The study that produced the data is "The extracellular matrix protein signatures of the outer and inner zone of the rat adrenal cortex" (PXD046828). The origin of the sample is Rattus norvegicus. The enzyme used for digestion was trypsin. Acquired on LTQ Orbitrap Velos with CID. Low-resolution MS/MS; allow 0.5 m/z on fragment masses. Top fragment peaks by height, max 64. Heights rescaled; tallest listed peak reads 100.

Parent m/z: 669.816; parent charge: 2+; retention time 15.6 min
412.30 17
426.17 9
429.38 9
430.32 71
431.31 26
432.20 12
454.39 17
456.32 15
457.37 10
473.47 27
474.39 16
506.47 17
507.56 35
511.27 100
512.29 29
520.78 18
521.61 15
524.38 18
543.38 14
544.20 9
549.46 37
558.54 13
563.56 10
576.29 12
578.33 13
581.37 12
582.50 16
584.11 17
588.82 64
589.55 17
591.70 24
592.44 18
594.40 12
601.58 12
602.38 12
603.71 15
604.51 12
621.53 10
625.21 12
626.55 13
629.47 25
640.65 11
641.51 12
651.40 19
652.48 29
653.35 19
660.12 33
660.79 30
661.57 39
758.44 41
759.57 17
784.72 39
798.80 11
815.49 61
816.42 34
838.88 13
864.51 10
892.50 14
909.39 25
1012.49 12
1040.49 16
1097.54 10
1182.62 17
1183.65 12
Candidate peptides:
1) GPSGPQGP(ox)SGAP(ox)GP(ox)K - 0.70
Neutral mass: 1337.617 Da
Fragment annotation: y4-H2O = 412.30, y4 = 430.32, y4 iso1 = 431.31, b6 = 524.38, y12++ = 549.46, b7 = 581.37, y14++ = 641.51, y8 = 758.44, y8 iso1 = 759.57, y9 = 815.49, y9 iso1 = 816.42, b11-NH3 = 892.50, b11 = 909.39, y11 = 1040.49, y12 = 1097.54